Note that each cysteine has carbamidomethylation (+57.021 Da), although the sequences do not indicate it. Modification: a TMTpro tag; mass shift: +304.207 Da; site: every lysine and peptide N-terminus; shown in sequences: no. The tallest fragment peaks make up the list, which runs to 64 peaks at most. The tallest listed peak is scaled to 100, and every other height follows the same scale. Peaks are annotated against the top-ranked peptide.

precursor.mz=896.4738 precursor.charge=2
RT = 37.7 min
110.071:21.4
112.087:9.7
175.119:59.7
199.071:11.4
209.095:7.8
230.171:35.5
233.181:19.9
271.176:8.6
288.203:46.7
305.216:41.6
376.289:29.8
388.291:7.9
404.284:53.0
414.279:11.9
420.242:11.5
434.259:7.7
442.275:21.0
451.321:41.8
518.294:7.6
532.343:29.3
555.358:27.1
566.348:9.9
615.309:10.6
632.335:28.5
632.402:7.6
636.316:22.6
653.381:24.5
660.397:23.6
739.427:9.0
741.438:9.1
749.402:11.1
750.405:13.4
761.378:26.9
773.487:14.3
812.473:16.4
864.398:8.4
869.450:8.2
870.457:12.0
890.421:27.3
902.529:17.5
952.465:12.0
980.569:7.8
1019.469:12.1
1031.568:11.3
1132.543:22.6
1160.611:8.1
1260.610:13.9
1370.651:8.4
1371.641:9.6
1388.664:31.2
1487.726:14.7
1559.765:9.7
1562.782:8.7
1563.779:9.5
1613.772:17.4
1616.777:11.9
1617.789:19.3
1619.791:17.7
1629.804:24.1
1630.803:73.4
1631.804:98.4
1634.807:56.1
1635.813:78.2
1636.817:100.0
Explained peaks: y1 (175.119); b1 (404.284); y2 (288.203); intact tag (305.216); y11 (1388.664); a1 (376.289); b2 (532.343); y5 (632.335); y7 (890.421); y6 (761.378); b3 (660.397); y9 (1132.543); b5 (902.529); b10-17 (1487.726); b4 (773.487); y10 (1260.610); y8 (1019.469); b6 (1031.568); y5-17 (615.309); immonium R-17 (112.087); y11-17 (1371.641); y2-17 (271.176); y11-18 (1370.651); b7 (1160.611); y4 (518.294); a3 (632.402)
Top hit: VQQLEEENTELR
Match probability: 0.99
Molecular formula: C69[13C]7H127N19[15N]2O28
Monoisotopic mass: 1790.9335 Da
Error: -0.3 ppm
Explained intensity: 39%
Bonds covered: 10 of 11
Taxon: Homo sapiens
Observed mass: 1790.933 Da

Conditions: Source species: Homo sapiens. The sample: material: cells. Enzymatic digestion was performed using trypsin. Fragmentation by HCD.